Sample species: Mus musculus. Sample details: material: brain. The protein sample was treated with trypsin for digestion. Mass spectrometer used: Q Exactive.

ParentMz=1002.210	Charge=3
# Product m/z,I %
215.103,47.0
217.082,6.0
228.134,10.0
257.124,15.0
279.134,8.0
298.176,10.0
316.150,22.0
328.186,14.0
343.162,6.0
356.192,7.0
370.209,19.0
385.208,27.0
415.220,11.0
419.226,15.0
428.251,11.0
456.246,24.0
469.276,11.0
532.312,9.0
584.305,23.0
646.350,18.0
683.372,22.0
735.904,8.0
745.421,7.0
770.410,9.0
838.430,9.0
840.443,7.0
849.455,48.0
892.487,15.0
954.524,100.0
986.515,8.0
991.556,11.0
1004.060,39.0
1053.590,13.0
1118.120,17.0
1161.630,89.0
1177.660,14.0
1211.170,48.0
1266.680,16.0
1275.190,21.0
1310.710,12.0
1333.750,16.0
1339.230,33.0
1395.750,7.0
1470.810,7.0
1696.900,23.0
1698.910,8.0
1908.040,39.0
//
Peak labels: none made
Ranked matches: no peptide assigned
Observed mass: 3003.608 Da